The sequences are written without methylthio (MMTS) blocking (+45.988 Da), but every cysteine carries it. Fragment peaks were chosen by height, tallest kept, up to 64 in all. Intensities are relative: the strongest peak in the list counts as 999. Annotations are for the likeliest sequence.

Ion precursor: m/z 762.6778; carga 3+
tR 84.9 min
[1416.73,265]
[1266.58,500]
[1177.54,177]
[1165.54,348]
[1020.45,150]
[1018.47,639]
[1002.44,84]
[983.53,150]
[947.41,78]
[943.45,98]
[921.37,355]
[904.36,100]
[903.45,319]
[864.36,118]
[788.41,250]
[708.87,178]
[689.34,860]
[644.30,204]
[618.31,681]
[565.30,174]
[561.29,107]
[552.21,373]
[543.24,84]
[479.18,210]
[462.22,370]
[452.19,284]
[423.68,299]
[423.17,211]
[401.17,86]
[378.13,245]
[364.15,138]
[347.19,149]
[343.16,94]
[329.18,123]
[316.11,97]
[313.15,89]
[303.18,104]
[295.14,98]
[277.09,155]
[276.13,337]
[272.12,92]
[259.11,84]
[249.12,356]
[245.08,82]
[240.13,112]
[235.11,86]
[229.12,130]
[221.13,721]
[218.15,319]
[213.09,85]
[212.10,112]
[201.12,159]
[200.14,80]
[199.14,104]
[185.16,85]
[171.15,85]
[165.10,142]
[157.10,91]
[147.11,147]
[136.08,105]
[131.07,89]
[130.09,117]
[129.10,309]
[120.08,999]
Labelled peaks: {"147.11": "y1 +K", "218.15": "y2 +A", "347.19": "y3 +E", "462.22": "y4 +D", "561.29": "y5 +V", "618.31": "y6 +G", "689.34": "y7 +A", "788.41": "y8 +V", "903.45": "y9 +D", "1018.47": "y10 +D", "1165.54": "y11 +F", "1266.58": "y12 +T", "276.13": "b2 +FQ", "423.17": "b3 +M(+15.99)", "552.21": "b4 +E", "864.36": "b7 +PNT", "921.37": "b8 +G", "1020.45": "b9 +V", "129.10": "y1-H2O", "130.09": "y1-NH3", "200.14": "y2-H2O", "201.12": "y2-NH3", "329.18": "y3-H2O", "259.11": "b2-NH3", "904.36": "b8-NH3", "1002.44": "b9-H2O", "157.10": "internal-GV", "212.10": "internal-PN", "221.13": "internal-TF-CO", "245.08": "internal-DE", "249.12": "internal-TF", "272.12": "internal-GVD", "277.09": "internal-M(+15.99)E", "295.14": "internal-PNT-H2O", "313.15": "internal-PNT", "316.11": "internal-DEA", "343.16": "internal-DVAG", "364.15": "internal-TFD", "378.13": "internal-FDD", "401.17": "internal-DDVA", "479.18": "internal-TFDD", "120.08": "imm(F)"}
Putative peptide: FQM(+15.99)EPNTGVTFDDVAGVDEAK - 99%
Chemical formula: C98H148N24O37S | Precursor error: -1.8 ppm | Explained intensity: 78% | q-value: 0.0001 | Taxon: Marchantia polymorpha | Neutral mass: 2285.012 Da

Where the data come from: The sample comes from Marchantia polymorpha. The peptides come from proteins digested with trypsin. The peptide ions were fragmented by HCD; the mass spectrometer was Orbitrap Exploris 480.